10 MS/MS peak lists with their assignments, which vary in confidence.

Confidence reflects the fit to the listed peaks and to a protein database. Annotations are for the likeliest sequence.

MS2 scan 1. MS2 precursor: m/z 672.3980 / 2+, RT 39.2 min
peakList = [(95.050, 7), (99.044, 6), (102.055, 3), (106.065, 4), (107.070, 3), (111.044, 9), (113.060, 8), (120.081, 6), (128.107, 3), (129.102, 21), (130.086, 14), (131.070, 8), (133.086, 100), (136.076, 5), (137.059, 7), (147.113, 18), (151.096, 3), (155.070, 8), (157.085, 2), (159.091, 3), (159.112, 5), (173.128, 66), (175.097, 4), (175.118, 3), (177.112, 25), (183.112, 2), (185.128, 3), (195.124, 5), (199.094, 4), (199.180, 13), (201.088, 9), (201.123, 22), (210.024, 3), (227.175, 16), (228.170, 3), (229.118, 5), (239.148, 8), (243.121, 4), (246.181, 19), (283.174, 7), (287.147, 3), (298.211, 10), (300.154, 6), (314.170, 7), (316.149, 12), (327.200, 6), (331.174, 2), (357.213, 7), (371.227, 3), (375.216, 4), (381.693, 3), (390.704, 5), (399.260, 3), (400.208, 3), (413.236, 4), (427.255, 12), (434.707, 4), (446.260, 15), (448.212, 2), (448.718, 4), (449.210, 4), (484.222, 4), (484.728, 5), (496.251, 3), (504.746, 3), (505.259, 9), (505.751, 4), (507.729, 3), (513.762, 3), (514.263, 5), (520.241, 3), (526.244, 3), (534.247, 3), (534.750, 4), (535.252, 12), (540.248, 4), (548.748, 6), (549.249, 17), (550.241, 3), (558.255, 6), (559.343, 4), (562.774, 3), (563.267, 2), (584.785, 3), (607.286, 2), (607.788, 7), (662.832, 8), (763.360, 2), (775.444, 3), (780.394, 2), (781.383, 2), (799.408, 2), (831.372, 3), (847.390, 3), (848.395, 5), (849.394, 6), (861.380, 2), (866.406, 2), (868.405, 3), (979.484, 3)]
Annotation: no ion series assigned
Suggested sequence: unassigned

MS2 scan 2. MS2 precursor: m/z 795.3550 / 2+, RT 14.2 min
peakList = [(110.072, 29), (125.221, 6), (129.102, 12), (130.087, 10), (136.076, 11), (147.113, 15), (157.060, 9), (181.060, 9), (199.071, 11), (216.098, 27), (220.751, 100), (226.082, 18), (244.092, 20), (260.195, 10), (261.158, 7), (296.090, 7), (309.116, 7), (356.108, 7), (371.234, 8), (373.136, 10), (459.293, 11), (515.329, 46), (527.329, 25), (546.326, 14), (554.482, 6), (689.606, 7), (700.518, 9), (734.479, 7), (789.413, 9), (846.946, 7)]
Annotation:
m/z 129.102: y1-H2O
m/z 130.087: y1-NH3
m/z 147.113: y1
m/z 216.098: a2
m/z 226.082: b2-H2O
m/z 244.092: b2
m/z 260.195: y2
m/z 356.108: b3-NH3
m/z 371.234: y3-NH3
m/z 373.136: b3
m/z 459.293: y4
m/z 546.326: y5
m/z 789.413: y7
Suggested sequence: NEEGNEQNESAQIK (highly likely)

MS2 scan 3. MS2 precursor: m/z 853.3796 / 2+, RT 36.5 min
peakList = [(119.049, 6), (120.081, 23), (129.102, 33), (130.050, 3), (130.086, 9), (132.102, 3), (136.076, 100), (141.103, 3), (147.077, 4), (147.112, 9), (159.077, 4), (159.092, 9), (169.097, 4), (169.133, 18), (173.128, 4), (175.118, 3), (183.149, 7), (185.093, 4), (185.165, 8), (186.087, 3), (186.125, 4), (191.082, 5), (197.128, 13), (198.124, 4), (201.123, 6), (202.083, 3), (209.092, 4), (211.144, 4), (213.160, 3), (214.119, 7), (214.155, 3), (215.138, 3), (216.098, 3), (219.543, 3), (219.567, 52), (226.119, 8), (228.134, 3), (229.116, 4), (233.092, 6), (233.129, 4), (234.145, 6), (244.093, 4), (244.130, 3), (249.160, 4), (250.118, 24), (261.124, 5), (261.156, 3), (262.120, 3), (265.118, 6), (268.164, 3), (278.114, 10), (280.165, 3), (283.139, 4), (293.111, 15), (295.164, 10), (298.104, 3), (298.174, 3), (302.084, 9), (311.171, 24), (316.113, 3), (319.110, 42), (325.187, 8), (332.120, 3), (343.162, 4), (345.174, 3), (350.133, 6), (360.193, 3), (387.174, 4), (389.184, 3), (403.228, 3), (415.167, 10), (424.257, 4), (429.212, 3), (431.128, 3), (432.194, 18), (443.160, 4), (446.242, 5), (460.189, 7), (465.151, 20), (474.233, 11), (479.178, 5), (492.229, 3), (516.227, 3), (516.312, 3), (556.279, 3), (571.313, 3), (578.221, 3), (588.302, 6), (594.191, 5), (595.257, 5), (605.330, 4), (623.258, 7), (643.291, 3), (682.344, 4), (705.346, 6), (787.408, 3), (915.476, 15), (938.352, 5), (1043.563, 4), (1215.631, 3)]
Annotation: no ion series assigned
Suggested sequence: unknown

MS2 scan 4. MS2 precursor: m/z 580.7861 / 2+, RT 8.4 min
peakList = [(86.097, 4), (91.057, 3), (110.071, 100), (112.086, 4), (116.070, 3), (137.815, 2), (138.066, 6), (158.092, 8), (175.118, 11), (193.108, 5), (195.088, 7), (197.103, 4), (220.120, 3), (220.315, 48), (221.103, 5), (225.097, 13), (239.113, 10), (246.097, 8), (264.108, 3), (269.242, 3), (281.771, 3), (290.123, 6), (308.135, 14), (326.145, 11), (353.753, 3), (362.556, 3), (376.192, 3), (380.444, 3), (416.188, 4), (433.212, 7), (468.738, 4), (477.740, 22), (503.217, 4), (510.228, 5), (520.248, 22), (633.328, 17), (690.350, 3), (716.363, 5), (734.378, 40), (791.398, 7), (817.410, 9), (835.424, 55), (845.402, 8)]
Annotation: no ion series assigned
Suggested sequence: no confident match

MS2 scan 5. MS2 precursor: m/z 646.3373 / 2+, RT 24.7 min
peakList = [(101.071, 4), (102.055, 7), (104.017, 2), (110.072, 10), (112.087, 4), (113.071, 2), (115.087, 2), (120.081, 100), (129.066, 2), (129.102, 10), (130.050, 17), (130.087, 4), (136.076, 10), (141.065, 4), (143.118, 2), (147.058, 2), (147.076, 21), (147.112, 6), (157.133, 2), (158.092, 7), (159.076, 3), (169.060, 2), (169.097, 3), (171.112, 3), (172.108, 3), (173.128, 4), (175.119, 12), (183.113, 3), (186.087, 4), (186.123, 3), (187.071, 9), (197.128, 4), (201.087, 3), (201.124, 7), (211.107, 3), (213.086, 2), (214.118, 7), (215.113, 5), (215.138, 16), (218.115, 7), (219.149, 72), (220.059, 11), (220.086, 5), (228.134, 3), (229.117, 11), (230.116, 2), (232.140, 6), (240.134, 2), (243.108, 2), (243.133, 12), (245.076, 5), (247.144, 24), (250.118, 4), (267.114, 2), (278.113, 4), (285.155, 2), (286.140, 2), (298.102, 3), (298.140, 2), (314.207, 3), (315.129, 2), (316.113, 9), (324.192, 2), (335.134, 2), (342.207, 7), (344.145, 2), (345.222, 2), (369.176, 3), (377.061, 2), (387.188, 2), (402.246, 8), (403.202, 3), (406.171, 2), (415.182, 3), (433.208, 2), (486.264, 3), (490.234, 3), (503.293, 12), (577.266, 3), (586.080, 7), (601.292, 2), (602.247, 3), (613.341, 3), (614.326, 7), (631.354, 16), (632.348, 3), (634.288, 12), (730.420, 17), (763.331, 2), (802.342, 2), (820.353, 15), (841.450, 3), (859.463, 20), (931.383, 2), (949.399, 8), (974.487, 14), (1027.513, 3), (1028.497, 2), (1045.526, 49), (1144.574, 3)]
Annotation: no ion series assigned
Suggested sequence: none found

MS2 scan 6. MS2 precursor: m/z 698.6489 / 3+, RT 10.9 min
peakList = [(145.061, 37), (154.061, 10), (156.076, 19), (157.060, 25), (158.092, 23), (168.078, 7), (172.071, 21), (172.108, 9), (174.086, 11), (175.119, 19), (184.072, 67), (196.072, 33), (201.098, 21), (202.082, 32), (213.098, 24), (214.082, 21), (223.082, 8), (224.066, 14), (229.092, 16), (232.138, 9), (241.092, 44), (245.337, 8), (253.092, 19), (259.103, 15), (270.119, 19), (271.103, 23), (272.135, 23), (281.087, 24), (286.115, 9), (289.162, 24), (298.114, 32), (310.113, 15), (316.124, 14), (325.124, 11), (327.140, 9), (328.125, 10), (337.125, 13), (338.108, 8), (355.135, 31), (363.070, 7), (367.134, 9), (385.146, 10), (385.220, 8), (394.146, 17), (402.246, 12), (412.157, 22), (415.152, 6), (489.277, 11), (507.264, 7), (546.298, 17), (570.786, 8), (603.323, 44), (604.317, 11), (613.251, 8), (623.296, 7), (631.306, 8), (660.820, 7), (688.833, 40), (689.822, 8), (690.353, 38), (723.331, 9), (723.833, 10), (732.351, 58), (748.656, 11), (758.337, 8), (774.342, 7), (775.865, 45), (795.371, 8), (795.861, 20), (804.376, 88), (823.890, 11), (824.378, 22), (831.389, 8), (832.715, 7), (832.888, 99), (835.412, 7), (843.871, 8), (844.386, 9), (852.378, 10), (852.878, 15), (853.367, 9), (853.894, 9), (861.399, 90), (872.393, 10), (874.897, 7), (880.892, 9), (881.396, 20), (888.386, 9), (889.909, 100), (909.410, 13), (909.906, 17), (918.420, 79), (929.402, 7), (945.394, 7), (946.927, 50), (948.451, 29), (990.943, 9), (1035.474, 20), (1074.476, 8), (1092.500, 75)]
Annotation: no ion series assigned
Suggested sequence: unidentified

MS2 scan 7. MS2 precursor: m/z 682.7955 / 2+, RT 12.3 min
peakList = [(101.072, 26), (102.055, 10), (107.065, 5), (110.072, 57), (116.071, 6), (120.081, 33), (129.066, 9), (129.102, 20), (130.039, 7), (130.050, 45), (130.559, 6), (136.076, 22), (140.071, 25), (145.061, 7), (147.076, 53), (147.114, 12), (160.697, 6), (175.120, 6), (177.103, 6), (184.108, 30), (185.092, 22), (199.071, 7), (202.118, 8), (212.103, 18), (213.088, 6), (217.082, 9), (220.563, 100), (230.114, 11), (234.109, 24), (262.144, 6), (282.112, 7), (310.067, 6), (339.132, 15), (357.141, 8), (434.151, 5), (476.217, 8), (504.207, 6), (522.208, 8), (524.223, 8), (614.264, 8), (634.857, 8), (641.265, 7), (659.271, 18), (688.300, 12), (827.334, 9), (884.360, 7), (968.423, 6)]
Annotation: no ion series assigned
Suggested sequence: none found

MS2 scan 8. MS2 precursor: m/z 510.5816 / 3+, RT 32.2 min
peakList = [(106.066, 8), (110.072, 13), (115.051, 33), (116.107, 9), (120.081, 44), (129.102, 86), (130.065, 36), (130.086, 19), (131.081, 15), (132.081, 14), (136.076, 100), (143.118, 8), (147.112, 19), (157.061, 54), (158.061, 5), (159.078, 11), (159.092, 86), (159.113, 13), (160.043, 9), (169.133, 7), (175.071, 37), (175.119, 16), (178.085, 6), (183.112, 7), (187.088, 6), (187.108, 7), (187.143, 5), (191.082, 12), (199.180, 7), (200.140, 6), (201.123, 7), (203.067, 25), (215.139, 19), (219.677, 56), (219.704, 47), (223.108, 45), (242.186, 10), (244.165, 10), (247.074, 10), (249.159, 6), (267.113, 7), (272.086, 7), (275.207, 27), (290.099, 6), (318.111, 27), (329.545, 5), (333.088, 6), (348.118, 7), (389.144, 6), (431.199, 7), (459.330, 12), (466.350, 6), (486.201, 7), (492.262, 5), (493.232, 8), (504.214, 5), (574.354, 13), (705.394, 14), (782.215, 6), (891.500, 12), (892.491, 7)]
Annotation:
m/z 129.102: y1-H2O
m/z 130.086: y1-NH3
m/z 136.076: immonium Y
m/z 147.112: y1
m/z 159.092: immonium W
m/z 175.071: a2
m/z 203.067: b2
m/z 272.086: b3-H2O
m/z 275.207: y2
m/z 290.099: b3
m/z 318.111: internal MDA
m/z 431.199: internal MDAL
m/z 459.330: y4
m/z 574.354: y5
m/z 705.394: y6
m/z 891.500: y8
Suggested sequence: SDSYWSVMDALKK (almost certain)

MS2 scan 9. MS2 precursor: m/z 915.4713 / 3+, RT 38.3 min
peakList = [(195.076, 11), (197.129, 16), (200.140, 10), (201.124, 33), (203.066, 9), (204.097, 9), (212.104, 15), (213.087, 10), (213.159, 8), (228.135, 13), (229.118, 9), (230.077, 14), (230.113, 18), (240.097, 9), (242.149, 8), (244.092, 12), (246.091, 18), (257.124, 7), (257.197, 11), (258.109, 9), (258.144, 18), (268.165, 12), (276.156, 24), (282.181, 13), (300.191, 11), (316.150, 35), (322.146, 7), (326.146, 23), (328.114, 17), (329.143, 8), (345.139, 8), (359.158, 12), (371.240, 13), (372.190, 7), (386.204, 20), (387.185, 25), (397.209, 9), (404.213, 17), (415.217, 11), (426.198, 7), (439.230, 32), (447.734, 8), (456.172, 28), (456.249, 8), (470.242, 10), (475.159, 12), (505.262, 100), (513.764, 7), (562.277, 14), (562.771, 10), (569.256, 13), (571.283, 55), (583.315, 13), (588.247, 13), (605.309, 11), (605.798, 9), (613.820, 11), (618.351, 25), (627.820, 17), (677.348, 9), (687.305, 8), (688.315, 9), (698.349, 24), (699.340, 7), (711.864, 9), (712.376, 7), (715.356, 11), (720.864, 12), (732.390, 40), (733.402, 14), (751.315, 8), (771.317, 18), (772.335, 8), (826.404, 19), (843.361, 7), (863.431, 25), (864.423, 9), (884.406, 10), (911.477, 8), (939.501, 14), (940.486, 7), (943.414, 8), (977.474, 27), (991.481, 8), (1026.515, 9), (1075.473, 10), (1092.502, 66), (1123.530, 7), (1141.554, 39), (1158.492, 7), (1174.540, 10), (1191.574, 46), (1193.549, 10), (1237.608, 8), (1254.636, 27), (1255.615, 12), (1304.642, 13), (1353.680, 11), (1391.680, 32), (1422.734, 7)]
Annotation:
m/z 200.140: internal NI-CO
m/z 201.124: internal IS
m/z 203.066: internal SD
m/z 212.104: internal NP
m/z 213.087: internal PD
m/z 213.159: internal LV
m/z 228.135: internal NI
m/z 229.118: internal DL
m/z 230.077: internal DN
m/z 230.113: internal TQ
m/z 240.097: internal QE-H2O
m/z 242.149: internal QI
m/z 244.092: internal DQ
m/z 246.091: internal NM
m/z 257.197: b2
m/z 258.109: internal QE
m/z 258.144: y2-H2O
m/z 276.156: y2
m/z 282.181: internal LVS-H2O
m/z 300.191: internal LVS
m/z 316.150: internal ISD
m/z 328.114: internal PDD
m/z 329.143: internal VDN
m/z 359.158: internal TQE
m/z 371.240: b3
m/z 386.204: y3-H2O
m/z 387.185: y3-NH3
m/z 404.213: y3
m/z 415.217: internal SDLV
m/z 456.172: internal PDDQ
m/z 470.242: b8^2
m/z 475.159: internal DNMN
m/z 505.262: y4
m/z 513.764: b9^2
m/z 562.277: b10-H2O^2
m/z 562.771: b10-NH3^2
m/z 569.256: internal PDDQI
m/z 571.283: b10^2
m/z 583.315: b5
m/z 618.351: y5
m/z 627.820: b11^2
m/z 677.348: b12^2
m/z 698.349: b6
m/z 711.864: b13-H2O^2
m/z 715.356: y6-NH3
m/z 720.864: b13^2
m/z 732.390: y6
m/z 826.404: b7
m/z 863.431: y7
m/z 939.501: b8
m/z 977.474: y8
m/z 1026.515: b9
m/z 1075.473: y9-NH3
m/z 1092.502: y9
m/z 1123.530: b10-H2O
m/z 1141.554: b10
m/z 1174.540: y10-NH3
m/z 1191.574: y10
m/z 1237.608: b11-NH3
m/z 1254.636: b11
m/z 1304.642: y11
m/z 1353.680: b12
m/z 1391.680: y12
m/z 1422.734: b13-H2O
Suggested sequence: KKNPDDQISDLVSLVDNMNITQEK (highly likely)

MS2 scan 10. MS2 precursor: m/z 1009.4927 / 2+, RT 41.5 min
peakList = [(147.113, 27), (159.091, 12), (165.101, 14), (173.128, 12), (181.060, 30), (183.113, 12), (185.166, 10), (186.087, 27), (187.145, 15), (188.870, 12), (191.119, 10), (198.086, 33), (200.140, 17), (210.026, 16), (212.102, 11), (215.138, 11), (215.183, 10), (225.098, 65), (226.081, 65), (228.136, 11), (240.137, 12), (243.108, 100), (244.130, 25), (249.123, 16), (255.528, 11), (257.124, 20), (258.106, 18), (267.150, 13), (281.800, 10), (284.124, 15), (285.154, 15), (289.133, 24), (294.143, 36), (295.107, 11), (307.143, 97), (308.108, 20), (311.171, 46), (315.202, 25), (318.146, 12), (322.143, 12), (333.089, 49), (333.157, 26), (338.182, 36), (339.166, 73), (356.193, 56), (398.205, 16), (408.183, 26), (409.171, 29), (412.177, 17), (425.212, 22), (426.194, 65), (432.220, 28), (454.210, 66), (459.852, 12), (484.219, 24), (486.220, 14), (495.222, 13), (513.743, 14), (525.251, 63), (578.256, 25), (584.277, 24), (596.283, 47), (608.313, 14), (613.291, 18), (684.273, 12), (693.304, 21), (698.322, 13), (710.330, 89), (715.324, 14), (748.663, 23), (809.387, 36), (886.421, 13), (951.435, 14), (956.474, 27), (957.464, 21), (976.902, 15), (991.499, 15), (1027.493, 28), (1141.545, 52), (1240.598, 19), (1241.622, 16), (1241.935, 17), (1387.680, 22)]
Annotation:
m/z 147.113: y1
m/z 186.087: internal NA
m/z 200.140: internal NL-CO
m/z 225.098: b2-H2O
m/z 226.081: b2-NH3
m/z 228.136: internal NL
m/z 243.108: b2
m/z 249.123: internal TF
m/z 257.124: internal NAA
m/z 285.154: internal VNA
m/z 289.133: y2-H2O
m/z 307.143: y2
m/z 308.108: internal FC[+57.0215]
m/z 333.157: internal NAF
m/z 338.182: b3-H2O
m/z 339.166: b3-NH3
m/z 356.193: b3
m/z 425.212: b4-H2O
m/z 426.194: b4-NH3
m/z 432.220: internal FVNA
m/z 454.210: y3
m/z 525.251: y4
m/z 596.283: y5
m/z 613.291: b6-H2O
m/z 693.304: y6-NH3
m/z 710.330: y6
m/z 809.387: y7
m/z 956.474: y8
m/z 991.499: b9
m/z 1027.493: y9
m/z 1141.545: y10
m/z 1240.598: y11
m/z 1387.680: y12
Suggested sequence: QNLSSTFVNAFVNAAFC[+57.0215]K (almost certain)

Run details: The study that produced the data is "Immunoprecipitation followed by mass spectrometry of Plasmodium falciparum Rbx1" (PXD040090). organism=Plasmodium falciparum 3D7. Interaction partners of the Plasmodium falciparum RING-box protein Rbx1 were identified by Myc-Trap immunoprecipitation from parasites episomally expressing myc-tagged PfRbx1. Wild type D10 parasites processed the same way served as the control, with three experiments each. The sample: genotype: episomal PfRbx1-myc expression; treatment: Myc-Trap immunoprecipitation; extract: anti-Myc immunoprecipitate eluate. The digest was prepared with trypsin. Spectra were acquired by HCD fragmentation; the instrument was Q Exactive HF.